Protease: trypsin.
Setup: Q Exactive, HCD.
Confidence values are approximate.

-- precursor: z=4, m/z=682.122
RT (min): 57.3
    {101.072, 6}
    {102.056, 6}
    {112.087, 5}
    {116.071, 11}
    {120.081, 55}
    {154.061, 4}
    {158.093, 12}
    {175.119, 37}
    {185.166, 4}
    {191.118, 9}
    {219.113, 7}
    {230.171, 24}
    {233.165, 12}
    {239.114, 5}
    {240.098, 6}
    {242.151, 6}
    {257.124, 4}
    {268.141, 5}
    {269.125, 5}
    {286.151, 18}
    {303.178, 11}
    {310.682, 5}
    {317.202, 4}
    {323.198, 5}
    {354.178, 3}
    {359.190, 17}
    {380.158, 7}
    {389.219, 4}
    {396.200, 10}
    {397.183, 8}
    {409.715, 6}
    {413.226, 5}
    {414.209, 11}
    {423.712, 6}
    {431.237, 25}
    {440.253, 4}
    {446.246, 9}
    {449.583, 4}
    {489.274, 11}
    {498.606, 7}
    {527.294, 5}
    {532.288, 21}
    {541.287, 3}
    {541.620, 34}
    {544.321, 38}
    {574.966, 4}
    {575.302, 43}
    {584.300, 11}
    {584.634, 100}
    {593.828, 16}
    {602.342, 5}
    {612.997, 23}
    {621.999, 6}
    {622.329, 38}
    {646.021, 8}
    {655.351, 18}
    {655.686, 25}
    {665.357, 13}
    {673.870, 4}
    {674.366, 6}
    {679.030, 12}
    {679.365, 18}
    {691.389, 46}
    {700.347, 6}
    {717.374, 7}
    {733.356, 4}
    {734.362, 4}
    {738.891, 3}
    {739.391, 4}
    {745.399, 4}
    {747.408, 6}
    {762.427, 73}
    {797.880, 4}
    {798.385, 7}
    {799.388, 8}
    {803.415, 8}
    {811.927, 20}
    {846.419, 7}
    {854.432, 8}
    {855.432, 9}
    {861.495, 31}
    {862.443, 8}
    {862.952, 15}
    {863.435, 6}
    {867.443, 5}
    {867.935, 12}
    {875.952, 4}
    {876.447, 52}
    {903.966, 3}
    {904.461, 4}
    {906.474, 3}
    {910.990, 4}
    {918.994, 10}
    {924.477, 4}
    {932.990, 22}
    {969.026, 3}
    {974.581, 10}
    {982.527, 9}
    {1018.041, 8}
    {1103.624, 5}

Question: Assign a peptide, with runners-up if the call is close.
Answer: [+229.1629]-SERDEK[+229.1629]E[+14.0157]FEELVAFIQQR
Probability correct: 0.85
Competing matches: something else (confidence 0.15)

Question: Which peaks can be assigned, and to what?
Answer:
imm(Q): 101.072
imm(E): 102.056
imm(R-NH3): 112.087
imm(F): 120.081
y1-NH3: 158.093
y1: 175.119
internal AF-CO: 191.118
internal AF: 219.113
intact tag: 230.171
internal IQ: 242.151
internal QQ: 257.124
y2-NH3: 286.151
y2: 303.178
b1: 317.202
b4²⁺: 359.190
internal FIQ: 389.219
y3-H2O: 413.226
y3-NH3: 414.209
b5²⁺: 423.712
y3: 431.237
b2: 446.246
b7³⁺: 449.583
b8³⁺: 498.606
y4-NH3: 527.294
b9³⁺: 541.620
y4: 544.321
b10³⁺: 584.634
b6-NH3²⁺: 593.828
b3: 602.342
b11³⁺: 622.329
b12³⁺: 655.351
b12³⁺+i: 655.686
b7-NH3²⁺: 665.357
b7²⁺: 673.870
y5-NH3: 674.366
b13³⁺: 679.030
b13³⁺+i: 679.365
y5: 691.389
b4-NH3: 700.347
b4: 717.374
b8-NH3²⁺: 738.891
b8-NH3²⁺+i: 739.391
y6-NH3: 745.399
b8²⁺: 747.408
y6: 762.427
b9-NH3²⁺: 803.415
b9²⁺: 811.927
b5: 846.419
y7: 861.495
b10-H2O²⁺: 867.443
b10-NH3²⁺: 867.935
b10²⁺: 876.447
b11-NH3²⁺: 924.477
b11²⁺: 932.990
y8: 974.581
b12²⁺: 982.527
b13²⁺: 1018.041
y9: 1103.624

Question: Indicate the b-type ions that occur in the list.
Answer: b1, b2, b3, b4, b5, b7, b8, b9, b10, b11, b12 and b13.

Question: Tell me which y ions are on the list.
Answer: y1, y2, y3, y4, y5, y6, y7, y8 and y9.